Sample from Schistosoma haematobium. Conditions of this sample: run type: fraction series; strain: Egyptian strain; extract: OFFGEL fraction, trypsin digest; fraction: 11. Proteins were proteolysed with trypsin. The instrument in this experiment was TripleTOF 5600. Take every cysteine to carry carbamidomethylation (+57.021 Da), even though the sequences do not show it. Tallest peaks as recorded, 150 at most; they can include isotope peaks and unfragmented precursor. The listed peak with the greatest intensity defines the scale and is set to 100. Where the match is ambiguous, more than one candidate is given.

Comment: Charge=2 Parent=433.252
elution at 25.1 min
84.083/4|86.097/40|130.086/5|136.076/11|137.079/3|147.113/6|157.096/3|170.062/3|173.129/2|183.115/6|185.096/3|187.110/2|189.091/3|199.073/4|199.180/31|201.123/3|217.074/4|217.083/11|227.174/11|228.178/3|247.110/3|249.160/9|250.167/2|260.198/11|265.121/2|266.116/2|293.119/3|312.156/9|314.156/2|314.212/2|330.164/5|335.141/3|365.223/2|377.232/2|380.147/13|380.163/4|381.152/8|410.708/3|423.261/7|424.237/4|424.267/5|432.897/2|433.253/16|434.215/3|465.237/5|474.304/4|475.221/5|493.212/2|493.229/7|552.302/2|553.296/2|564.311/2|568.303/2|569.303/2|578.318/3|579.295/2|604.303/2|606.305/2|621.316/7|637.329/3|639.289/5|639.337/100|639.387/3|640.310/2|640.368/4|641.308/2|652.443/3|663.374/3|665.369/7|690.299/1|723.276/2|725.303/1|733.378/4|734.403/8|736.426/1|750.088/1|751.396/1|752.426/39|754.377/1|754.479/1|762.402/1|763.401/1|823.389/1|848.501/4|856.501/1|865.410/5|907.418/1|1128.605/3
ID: ILSEYIK
Conf.: confident, 99%
Not ruled out: none
Modified residues: none; Molecular formula: C41H68N8O12; Share of listed intensity explained: 69%; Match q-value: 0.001; Precursor neutral mass: 864.489 Da
What each peak is: y5 at 639.337, L/I immonium at 86.097, y6 at 752.426, a2 at 199.180, parent(2+) at 433.253, internal SEY at 380.147, internal SE at 217.083, Y immonium at 136.076, b2 at 227.174, y2 at 260.198, internal LSE-H2O at 312.156, y6-H2O at 734.403, y5-H2O at 621.316, y3 at 423.261, internal LSEY at 493.229, y1 at 147.113, internal LS-H2O at 183.115, internal LSE at 330.164, y1-NH3 at 130.086, internal SE-H2O at 199.073, b2 iso1 at 228.178, a5 at 578.318, Y immonium iso1 at 137.079, internal LS at 201.123, y4 at 552.302, internal LS-CO at 173.129, b3 at 314.212, b5 at 606.305